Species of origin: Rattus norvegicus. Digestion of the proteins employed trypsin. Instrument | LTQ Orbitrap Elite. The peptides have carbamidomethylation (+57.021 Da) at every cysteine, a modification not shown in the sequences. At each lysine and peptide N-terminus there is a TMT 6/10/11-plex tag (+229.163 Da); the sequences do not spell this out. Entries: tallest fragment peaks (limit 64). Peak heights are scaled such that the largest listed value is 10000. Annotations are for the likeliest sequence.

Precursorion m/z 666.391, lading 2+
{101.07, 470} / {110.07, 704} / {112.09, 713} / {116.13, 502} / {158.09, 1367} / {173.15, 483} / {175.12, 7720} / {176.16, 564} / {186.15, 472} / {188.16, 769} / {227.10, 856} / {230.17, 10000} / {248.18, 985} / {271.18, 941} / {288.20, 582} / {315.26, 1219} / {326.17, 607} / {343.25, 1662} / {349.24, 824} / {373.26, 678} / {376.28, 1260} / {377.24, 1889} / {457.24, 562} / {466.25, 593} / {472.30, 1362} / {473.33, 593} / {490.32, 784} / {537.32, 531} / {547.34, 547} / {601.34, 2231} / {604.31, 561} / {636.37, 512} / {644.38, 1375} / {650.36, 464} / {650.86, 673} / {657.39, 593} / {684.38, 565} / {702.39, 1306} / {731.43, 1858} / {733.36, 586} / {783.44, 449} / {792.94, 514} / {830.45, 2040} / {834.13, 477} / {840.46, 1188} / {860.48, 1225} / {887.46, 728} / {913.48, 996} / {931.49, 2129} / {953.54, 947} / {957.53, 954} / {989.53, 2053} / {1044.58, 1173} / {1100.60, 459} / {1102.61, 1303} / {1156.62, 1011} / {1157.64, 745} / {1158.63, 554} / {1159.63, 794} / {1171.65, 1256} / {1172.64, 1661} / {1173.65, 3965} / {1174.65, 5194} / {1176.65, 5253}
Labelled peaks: y1 +R (175.12); y2 +L (288.20); y6 (731.43); y7 +E (860.48); y8 +E (989.53); b1 +L (343.25); b2 +E (472.30); b3 +E (601.34); b4 +T (702.39); b5 +Q (830.45); b6 +T (931.49); b7 +L (1044.58); y1-NH3 (158.09); y2-NH3 (271.18); b4-H2O (684.38); b6-H2O (913.48); a1 (315.26); prec-H2O++ (657.39); imm Q (101.07); imm R-NH3 (112.09); tag ion (230.17)
Possible identities:
#1 LEETQTLLR [99%]
Monoisotopic mass: 1330.7659 Da; Intensity explained: 48%; Residues the ladder does not order: none